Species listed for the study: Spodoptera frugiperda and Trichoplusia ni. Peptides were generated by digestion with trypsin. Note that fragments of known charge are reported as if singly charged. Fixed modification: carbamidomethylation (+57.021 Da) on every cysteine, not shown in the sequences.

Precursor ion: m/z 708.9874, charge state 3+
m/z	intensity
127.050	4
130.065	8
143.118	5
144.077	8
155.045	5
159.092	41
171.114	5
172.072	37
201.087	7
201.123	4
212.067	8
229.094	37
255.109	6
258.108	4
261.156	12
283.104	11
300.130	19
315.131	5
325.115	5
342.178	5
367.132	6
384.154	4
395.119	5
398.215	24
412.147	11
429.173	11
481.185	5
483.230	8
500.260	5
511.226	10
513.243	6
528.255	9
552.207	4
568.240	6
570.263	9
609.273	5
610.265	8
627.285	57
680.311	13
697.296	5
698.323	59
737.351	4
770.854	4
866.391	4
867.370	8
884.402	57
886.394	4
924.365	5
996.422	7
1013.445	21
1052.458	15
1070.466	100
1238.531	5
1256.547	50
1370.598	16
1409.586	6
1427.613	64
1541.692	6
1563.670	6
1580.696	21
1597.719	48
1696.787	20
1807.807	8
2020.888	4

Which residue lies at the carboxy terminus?
K (lysine).

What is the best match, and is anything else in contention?
1. NGGAEVGLGNWGEWAGGDHNK, 0.99

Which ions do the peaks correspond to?
int GL-CO (143.118); a2 (144.077); b2-NH3 (155.045); W immonium (159.092); int GL (171.114); b2 (172.072); int AE (201.087); b3-NH3 (212.067); b3 (229.094); int GAE (258.108); y2 (261.156); b4-NH3 (283.104); b4 (300.130); int GGAE (315.131); int GLGN (342.178); y3 (398.215); b5-NH3 (412.147); b5 (429.173); y4 (513.243); b7-NH3 (568.240); y5 (570.263); y6-H2O (609.273); y6-NH3 (610.265); y6 (627.285); y7-H2O (680.311); y7 (698.323); y14 2+ (770.854); y8-H2O (866.391); y8-NH3 (867.370); y8 (884.402); y9-NH3 (996.422); y9 (1013.445); y10-H2O (1052.458); y10 (1070.466); y11-H2O (1238.531); y11 (1256.547); y12 (1370.598); y15-NH3 (1580.696); y15 (1597.719); y16 (1696.787); y17-H2O (1807.807)

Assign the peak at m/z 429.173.
The peak at m/z 429.173 comes from b5, that is, the first 5 residues (NGGAE), charge 1+.